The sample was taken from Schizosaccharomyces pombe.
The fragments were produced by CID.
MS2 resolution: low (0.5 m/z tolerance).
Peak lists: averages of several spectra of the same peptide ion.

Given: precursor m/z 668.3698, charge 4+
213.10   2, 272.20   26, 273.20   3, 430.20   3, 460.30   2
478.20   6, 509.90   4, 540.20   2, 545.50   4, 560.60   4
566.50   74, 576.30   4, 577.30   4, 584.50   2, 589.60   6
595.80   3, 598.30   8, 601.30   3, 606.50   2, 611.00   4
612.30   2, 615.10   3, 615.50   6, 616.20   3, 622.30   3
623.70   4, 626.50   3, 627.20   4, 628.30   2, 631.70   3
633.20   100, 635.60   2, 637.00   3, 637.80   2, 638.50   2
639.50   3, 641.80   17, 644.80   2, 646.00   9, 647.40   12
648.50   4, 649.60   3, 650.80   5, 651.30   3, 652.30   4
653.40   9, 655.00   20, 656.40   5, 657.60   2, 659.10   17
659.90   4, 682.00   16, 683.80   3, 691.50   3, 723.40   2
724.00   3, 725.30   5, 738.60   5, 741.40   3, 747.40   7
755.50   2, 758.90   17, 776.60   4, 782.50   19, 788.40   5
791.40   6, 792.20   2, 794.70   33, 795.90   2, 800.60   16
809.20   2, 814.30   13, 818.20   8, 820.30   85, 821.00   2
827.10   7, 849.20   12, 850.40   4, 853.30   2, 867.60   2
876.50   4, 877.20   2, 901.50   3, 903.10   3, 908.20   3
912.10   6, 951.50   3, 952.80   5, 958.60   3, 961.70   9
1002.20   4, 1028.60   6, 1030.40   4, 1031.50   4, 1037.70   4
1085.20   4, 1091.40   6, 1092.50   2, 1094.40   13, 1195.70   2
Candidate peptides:
1. IVIATTRPETLLGDTAVAVHPQDPR [0.99]
Modified residues: none; Chemical formula: C117H196N34O37; Explained intensity: 37%; From protein: Valine--tRNA ligase (vas2, O75005); Protein positions: 324-348; Species: Schizosaccharomyces pombe
What each peak is:
b_2: 213.10
y_2: 272.20
b_11++: 598.30
y_5: 612.30
b_12-H2O++: 646.00
y_12++: 653.40
b_12++: 655.00
y_13++: 682.00
b_7: 755.50
y_21+++: 758.90
b_15-H2O++ or y_22+++: 782.50
y_15++: 794.70
b_23+++: 800.60
y_23-H2O+++: 814.30
b_16-H2O++: 818.20
y_23+++: 820.30
b_19++: 961.70
b_11: 1195.70